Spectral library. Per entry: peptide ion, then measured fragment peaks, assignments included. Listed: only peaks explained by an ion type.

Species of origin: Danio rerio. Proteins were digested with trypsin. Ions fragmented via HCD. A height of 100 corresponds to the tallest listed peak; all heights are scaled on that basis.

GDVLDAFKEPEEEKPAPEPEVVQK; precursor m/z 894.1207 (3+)
199.11 : 9 = internal-EP-28
227.10 : 26 = internal-EP
228.13 : 6 = internal-VQ
244.13 : 10 = a3
257.16 : 15 = y2-18
258.15 : 26 = y2-17
272.12 : 51 = b3
275.17 : 16 = y2
276.17 : 7 = internal-FK
326.17 : 12 = internal-PEV
328.19 : 7 = internal-DVL
356.15 : 6 = internal-EPE
374.24 : 14 = y3
385.21 : 7 = b4
395.19 : 8 = internal-PAPE
425.24 : 7 = internal-PEVV
463.25 : 17 = y8^2
473.31 : 9 = y4
485.19 : 10 = internal-EPEE
500.24 : 7 = b5
547.30 : 8 = y10^2
552.27 : 9 = internal-PEPEV
571.27 : 14 = b6
611.35 : 7 = y11^2
613.28 : 19 = internal-PEEEK
651.34 : 9 = internal-PEPEVV
699.40 : 44 = y6
718.34 : 12 = b7
853.44 : 12 = y15^2
925.50 : 59 = y8
957.47 : 7 = b9-18
975.48 : 38 = b9
982.01 : 8 = y17^2
991.48 : 6 = b18^2
996.54 : 13 = y9
1055.54 : 7 = y18^2
1091.06 : 7 = y19^2
1093.59 : 100 = y10
1104.52 : 10 = b20^2
1148.57 : 10 = y20^2
1149.07 : 15 = y20^2+i
1154.06 : 5 = b21^2
1201.58 : 7 = b11
1221.69 : 5 = y11
1330.62 : 9 = b12
1459.66 : 17 = b13
1587.76 : 10 = b14
1705.87 : 12 = y15
Probability correct: 0.99

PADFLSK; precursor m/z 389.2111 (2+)
84.08 : 46 = imm K-17
86.10 : 73 = imm L/I
101.11 : 5 = imm K
120.08 : 100 = imm F
129.10 : 59 = y1-18
130.09 : 35 = y1-17
141.10 : 64 = a2
147.11 : 56 = y1
169.10 : 29 = b2
201.12 : 8 = internal-LS
216.13 : 22 = y2-18
233.17 : 16 = internal-FL-28
234.15 : 76 = y2
235.11 : 11 = internal-DF-28
261.16 : 5 = internal-FL
263.10 : 17 = internal-DF
284.12 : 52 = b3
334.14 : 45 = internal-ADF
347.23 : 19 = y3
376.19 : 8 = internal-DFL
403.20 : 28 = a4
431.19 : 39 = b4
447.22 : 8 = internal-ADFL
494.30 : 25 = y4
516.28 : 9 = a5
544.28 : 5 = b5
609.33 : 35 = y5
662.35 : 7 = y6-18
680.36 : 92 = y6
Probability correct: 0.99

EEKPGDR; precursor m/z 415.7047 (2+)
102.06 : 5 = a1
112.09 : 2 = imm R-17
158.09 : 3 = y1-17
175.12 : 19 = y1
222.61 : 5 = y4^2
231.10 : 7 = a2
241.08 : 2 = b2-18
259.09 : 2 = b2
270.11 : 2 = internal-PGD
278.15 : 3 = y5-17^2
286.66 : 8 = y5^2
290.15 : 1 = y2
330.14 : 1 = y3-17
342.18 : 2 = y6-18^2
347.17 : 7 = y3
406.70 : 21 = prec-18^2
426.21 : 2 = y4-18
427.19 : 7 = y4-17
444.22 : 100 = y4
554.31 : 1 = y5-18
555.29 : 1 = y5-17
572.32 : 11 = y5
638.28 : 1 = b6-18
701.36 : 1 = y6
Probability correct: 0.99